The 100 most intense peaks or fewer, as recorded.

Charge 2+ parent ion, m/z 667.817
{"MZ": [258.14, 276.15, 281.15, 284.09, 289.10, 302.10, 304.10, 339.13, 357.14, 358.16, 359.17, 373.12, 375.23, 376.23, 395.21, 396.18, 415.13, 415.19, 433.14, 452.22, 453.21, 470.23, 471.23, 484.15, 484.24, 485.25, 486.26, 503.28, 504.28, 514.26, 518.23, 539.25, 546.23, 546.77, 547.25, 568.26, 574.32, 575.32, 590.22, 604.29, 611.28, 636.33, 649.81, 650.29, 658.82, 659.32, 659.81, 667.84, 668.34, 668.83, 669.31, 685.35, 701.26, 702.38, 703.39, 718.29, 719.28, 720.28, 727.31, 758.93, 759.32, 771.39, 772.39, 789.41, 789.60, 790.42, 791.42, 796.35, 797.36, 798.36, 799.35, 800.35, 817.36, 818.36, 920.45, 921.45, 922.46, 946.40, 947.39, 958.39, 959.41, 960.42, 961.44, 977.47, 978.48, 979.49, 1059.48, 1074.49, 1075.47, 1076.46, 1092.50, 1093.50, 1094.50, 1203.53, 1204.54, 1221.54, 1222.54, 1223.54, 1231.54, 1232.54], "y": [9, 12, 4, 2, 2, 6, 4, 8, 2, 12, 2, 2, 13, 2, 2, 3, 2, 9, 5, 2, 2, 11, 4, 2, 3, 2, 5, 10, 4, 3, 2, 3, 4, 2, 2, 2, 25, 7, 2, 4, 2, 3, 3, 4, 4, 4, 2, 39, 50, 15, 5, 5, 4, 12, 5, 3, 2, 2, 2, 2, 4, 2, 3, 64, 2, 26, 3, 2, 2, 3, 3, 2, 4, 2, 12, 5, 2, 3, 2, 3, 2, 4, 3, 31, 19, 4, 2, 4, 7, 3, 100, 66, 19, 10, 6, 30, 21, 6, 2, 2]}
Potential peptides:
1. IEDGMSQAQVEK	0.99
Mods: none
Chemical formula: C54H91N15O22S
Matched intensity: 72%
Cleavages seen: 10 of 11
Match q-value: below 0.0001
Protein's organism: Myxococcus xanthus
Measured neutral mass: 1333.619 Da
Order taken from the database: E11-K12
Assignments: [(258.14, "y2-H2O"), (276.15, "y2"), (284.09, "EDG-H2O internal"), (302.10, "EDG internal"), (304.10, "DGM internal"), (358.16, "b3"), (359.17, "b3 13C"), (375.23, "y3"), (376.23, "y3 13C"), (395.21, "y7^2+"), (415.19, "b4"), (433.14, "EDGM internal"), (452.22, "y8-NH3^2+"), (486.26, "y4-NH3"), (503.28, "y4"), (504.28, "y4 13C"), (518.23, "a5"), (546.23, "b5"), (574.32, "y5"), (575.32, "y5 13C"), (611.28, "y11^2+"), (658.82, "prec-H2O^2+"), (659.32, "prec-H2O^2+ 13C"), (659.81, "prec-H2O^2+ 13C2"), (685.35, "y6-NH3"), (702.38, "y6"), (703.39, "y6 13C"), (771.39, "y7-H2O"), (772.39, "y7-NH3"), (789.41, "y7"), (790.42, "y7 13C"), (791.42, "y7 13C2"), (920.45, "y8"), (921.45, "y8 13C"), (922.46, "y8 13C2"), (960.42, "b9"), (977.47, "y9"), (978.48, "y9 13C"), (979.49, "y9 13C2"), (1059.48, "b10"), (1074.49, "y10-H2O"), (1075.47, "y10-NH3"), (1092.50, "y10"), (1093.50, "y10 13C"), (1094.50, "y10 13C2"), (1203.53, "y11-H2O"), (1204.54, "y11-H2O 13C"), (1221.54, "y11"), (1222.54, "y11 13C"), (1223.54, "y11 13C2")]

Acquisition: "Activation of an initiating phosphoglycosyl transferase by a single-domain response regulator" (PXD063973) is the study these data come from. This sample is of Myxococcus xanthus DK 1622 origin. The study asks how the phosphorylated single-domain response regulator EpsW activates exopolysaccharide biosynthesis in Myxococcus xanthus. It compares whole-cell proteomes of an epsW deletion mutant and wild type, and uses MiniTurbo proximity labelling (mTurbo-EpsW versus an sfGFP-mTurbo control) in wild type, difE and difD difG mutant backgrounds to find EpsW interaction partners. Conditions of this sample: strain: DK1622 background; material: cells. Protease for the digest: trypsin. Acquisition: HCD on Orbitrap Exploris 480.